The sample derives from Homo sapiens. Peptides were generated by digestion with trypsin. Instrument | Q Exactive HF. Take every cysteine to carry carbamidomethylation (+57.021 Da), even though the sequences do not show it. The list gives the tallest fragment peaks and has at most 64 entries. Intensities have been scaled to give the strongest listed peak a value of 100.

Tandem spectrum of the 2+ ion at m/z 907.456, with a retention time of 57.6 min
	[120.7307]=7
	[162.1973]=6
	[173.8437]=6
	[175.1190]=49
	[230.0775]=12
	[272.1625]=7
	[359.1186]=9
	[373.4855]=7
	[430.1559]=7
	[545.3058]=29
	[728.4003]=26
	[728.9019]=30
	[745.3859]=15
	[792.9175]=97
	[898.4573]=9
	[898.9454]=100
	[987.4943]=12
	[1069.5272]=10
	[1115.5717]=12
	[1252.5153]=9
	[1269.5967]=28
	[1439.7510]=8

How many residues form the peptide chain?
16 residues.

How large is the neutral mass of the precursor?
The expression (m/z − 1.00728) × 2 evaluates to 1812.897 Da.

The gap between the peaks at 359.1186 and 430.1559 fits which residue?
Measured gap 71.0373 versus residue mass 71.0371: a match to alanine (A).

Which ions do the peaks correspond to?
175.1190 -> y1, 545.3058 -> y5, 745.3859 -> y7, 1115.5717 -> y10, 728.4003 -> y13++, 792.9175 -> y14++, 230.0775 -> b2, 359.1186 -> b3, 430.1559 -> b4, 1069.5272 -> b9, 1269.5967 -> b11, 898.4573 -> p-H2O++, 898.9454 -> p-NH3++, 728.9019 -> y13++ isotope

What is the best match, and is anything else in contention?
NDEALRQLEAELGAER (confident)